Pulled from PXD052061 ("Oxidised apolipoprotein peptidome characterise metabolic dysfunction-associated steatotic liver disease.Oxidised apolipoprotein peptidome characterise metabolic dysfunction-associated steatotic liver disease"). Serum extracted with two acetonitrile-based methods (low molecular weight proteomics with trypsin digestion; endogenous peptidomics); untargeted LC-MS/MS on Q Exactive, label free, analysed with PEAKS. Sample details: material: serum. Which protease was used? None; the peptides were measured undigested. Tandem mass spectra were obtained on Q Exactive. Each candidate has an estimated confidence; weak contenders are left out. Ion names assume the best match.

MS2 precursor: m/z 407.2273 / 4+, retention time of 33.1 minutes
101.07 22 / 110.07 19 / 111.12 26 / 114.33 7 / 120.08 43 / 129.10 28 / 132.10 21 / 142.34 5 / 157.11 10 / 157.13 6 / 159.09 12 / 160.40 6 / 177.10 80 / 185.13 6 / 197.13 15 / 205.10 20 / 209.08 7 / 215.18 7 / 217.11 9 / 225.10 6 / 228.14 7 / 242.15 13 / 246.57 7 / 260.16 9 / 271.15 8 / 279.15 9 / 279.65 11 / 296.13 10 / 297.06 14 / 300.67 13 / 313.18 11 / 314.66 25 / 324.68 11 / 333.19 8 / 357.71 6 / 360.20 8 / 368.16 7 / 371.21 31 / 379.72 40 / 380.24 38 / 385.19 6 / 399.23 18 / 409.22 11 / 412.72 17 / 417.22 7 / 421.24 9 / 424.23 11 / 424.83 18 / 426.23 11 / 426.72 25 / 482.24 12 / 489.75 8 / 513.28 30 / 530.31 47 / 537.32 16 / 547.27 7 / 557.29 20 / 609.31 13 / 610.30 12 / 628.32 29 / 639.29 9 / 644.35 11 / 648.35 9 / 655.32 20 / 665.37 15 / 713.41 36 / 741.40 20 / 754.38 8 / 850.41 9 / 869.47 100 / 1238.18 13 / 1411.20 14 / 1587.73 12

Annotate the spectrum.
869.47 b(8) | 177.10 a(2) | 530.31 y(4) | 120.08 Imm-F | 713.41 a(7) | 371.21 b(7)++ | 513.28 y(4)-NH3 | 628.32 b(6) | 314.66 b(6)++ | 426.72 b(8)-NH3++ | 101.07 Imm-Q | 132.10 y(1) | 741.40 b(7) | 205.10 b(2) | 557.29 b(5) | 110.07 Imm-H | 399.23 y(3)-NH3 | 242.15 y(2)-H2O | 644.35 y(5) | 426.23 b(8)-H2O++ | 409.22 int SHAL | 424.23 int KSHA | 296.13 int SHA | 279.15 b(5)++ | 260.16 y(2) | 271.15 int NR | 333.19 b(3) | 228.14 int LN | 225.10 int SH | 385.19 int NNR | 185.13 int AL | 157.13 int AL-CO

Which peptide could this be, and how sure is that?
GFKSHALQLNNRQI
Match confidence: confident
Alternatives: n/a